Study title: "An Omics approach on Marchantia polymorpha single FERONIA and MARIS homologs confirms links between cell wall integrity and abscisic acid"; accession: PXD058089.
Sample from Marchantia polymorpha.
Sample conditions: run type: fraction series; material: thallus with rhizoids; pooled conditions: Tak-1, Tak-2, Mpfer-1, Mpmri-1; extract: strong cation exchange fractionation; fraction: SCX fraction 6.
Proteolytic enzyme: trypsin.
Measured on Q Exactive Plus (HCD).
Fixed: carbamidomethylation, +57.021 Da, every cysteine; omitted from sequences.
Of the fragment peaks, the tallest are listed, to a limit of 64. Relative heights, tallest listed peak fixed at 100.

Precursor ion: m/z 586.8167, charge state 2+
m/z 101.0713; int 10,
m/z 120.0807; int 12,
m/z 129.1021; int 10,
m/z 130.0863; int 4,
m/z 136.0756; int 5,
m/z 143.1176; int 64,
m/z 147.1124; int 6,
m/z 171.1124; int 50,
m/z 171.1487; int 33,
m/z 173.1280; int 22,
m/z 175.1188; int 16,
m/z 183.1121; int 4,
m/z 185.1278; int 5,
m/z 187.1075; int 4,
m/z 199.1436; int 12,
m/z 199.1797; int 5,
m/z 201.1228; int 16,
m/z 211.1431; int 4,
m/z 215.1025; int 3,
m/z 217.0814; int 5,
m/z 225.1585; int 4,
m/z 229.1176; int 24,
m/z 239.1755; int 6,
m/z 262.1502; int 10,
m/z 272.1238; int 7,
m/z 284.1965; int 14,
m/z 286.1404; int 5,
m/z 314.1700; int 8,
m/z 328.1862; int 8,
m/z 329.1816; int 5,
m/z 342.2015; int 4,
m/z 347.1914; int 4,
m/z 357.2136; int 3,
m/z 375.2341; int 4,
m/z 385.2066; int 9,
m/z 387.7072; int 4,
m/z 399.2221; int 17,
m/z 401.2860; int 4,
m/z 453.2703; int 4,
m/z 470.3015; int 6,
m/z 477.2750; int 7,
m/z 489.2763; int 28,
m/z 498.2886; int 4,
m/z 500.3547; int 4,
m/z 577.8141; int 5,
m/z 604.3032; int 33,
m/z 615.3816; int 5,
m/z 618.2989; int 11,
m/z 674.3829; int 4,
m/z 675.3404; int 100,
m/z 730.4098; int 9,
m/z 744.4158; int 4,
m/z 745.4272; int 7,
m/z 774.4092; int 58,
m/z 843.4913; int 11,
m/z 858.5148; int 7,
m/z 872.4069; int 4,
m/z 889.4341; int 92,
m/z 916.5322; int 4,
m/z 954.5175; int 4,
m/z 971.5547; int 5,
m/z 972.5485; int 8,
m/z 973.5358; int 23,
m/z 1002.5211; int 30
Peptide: GLLDVADNLSR, probability 0.99
Precursor mass error: -0.7 ppm
Cleavages seen: 9 of 10
From protein: GrpE protein homolog (Mp_7g19490, A0AAF6C1G5)
Fragment matches:
- 143.1176: a_2
- 171.1124: b_2
- 173.1280: LS-CO internal
- 175.1188: y_1
- 183.1121: LS-H2O internal
- 187.1075: DV-CO internal
- 201.1228: LS internal
- 215.1025: DV internal
- 229.1176: LD internal
- 262.1502: y_2
- 284.1965: b_3
- 286.1404: DVA internal
- 328.1862: LDV internal
- 342.2015: LLD internal
- 375.2341: y_3
- 387.7072: y_7++
- 399.2221: b_4
- 489.2763: y_4
- 498.2886: b_5
- 577.8141: precursor-H2O++
- 604.3032: y_5
- 675.3404: y_6
- 774.4092: y_7
- 872.4069: y_8-NH3
- 889.4341: y_8
- 1002.5211: y_9